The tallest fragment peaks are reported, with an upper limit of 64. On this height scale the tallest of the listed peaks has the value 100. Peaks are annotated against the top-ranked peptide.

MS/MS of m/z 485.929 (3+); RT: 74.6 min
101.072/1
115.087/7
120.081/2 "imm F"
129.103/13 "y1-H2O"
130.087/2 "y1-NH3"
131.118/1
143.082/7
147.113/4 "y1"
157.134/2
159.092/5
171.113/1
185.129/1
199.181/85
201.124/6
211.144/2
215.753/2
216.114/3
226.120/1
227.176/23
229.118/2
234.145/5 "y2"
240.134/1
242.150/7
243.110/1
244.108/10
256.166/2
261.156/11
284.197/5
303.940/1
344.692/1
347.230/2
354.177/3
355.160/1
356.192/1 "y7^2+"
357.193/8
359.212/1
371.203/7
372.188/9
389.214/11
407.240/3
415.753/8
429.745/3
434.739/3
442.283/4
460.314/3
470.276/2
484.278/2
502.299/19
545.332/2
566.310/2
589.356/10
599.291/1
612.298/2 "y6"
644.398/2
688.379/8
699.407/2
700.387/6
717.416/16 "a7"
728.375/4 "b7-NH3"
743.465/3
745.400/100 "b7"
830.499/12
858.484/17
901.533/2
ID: KFLPGMAVGFSSSK 50%; alternatively INGSTEKEHLLSK 10%
Another sequence also explains some of the peaks.
Neutral mass: 1454.765 Da
Likely interfering peptide: LLGWIQNK, 2+, precursor 486.29. Ions: b2 227.176, y2 261.156, b3 284.197, y3 389.214, b4 470.276, y4 502.299, y5 688.379, y7 858.484

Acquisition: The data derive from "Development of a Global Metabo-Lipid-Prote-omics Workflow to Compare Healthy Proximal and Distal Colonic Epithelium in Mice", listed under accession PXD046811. The biological source of the sample is Mus musculus. Cleavage enzyme: trypsin. The mass spectrometer used was Q Exactive HF-X, with HCD as the fragmentation method.